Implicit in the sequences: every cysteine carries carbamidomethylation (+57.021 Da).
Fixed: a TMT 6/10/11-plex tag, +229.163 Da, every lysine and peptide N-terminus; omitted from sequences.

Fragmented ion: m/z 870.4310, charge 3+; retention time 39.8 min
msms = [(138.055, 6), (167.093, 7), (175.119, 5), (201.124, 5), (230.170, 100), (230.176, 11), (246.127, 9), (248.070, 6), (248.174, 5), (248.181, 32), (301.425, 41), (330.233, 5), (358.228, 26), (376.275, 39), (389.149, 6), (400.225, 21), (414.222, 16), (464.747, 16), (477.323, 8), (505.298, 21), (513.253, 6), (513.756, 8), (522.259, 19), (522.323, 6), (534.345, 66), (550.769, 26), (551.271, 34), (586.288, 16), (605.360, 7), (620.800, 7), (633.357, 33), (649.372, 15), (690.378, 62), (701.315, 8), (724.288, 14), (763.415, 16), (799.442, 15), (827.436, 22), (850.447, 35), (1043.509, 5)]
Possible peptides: {"QFQGHTDGASCIDISNDGTK": "99%"}
Mods: only the fixed ones; Chemical formula: C103[13C]8H175N29[15N]2O39S; Cleavages seen: 15 of 19; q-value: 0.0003
Ion assignments:
230.170 cleaved tag
534.345 y3
690.378 b4
376.275 y1
850.447 y6
551.271 b8²⁺ 13C
633.357 b3
550.769 b8²⁺
358.228 b1
827.436 b5
505.298 b2
522.259 b7²⁺
586.288 b9²⁺
464.747 b6²⁺
763.415 y5
414.222 b5²⁺
649.372 y4
799.442 a5
477.323 y2
513.756 b7-H2O²⁺ 13C
605.360 a3
620.800 b10-H2O²⁺
389.149 CID internal
513.253 b7-H2O²⁺
248.070 SC internal
330.233 a1
201.124 IS internal
1043.509 b7

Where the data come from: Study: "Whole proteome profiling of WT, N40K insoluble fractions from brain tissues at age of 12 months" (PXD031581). In terms of species, the sample is from Mus musculus. Insoluble proteome of hippocampus from 12-month-old wild-type and N40K transgenic mice (splicing-related Alzheimer's disease model) was profiled to find protein changes in insoluble fractions. Samples were TMT-multiplexed and fractionated by basic pH reverse-phase chromatography before LC-MS/MS. Proteolytic enzyme: trypsin. The instrument was Q Exactive HF, and the fragmentation method was HCD.